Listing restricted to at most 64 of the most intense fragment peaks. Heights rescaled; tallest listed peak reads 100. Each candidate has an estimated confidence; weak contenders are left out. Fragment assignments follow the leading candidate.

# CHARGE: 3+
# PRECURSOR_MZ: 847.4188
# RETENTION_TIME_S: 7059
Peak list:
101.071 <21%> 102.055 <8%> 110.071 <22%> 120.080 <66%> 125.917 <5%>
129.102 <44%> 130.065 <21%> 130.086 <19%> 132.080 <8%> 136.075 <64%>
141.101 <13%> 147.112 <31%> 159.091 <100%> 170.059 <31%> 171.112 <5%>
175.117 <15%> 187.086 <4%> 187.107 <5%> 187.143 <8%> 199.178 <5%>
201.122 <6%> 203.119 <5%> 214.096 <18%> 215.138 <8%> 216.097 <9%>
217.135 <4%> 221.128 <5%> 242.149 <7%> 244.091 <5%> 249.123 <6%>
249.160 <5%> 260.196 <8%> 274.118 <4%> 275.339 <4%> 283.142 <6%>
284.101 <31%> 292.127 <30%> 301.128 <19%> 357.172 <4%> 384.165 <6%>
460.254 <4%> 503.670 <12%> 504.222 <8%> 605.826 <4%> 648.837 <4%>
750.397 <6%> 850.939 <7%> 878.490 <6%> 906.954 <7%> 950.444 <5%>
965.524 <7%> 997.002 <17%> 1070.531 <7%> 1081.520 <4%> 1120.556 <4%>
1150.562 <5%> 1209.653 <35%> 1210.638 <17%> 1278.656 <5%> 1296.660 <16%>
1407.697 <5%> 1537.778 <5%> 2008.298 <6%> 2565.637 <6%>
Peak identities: immonium Q 101.07; immonium F 120.08; y1-H2O+ 129.10; y1-NH3+ 130.09; immonium Y 136.08; y1+ 147.11; immonium W 159.09; y3++ 187.14; int. NT 216.10; int. TF-CO 221.13; int. LQ 242.15; int. TF 249.12; y2+ 260.20; b2-NH3+ 284.10; int. YQ 292.13; b2+ 301.13; b3-H2O+ 384.17; int. PFSK 460.25; y11++ 648.84; y6+ 750.40; y14++ 850.94; y7+ 878.49; y8+ 965.52; y18++ 1120.56; y10+ 1209.65; y11-H2O+ 1278.66; y11+ 1296.66; y12-NH3+ 1407.70
Proposed sequence: WNTFYQYLQSPFSKFDDLLK - confident
Mods: none; Precursor mass error: -3.1 ppm; Bonds covered: 10 of 19; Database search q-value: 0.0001; Protein match: Protein LEG1 homolog (LEG1, Q6P5S2); Residues: 186-205; Taxon: Homo sapiens; Observed mass: 2539.235 Da

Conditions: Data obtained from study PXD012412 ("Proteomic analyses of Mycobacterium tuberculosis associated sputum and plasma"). Species listed for the study: Mycobacterium tuberculosis and Homo sapiens. Sample details: extract: FASP tryptic digest. Protease for the digest: trypsin. Instrument: Q Exactive, HCD.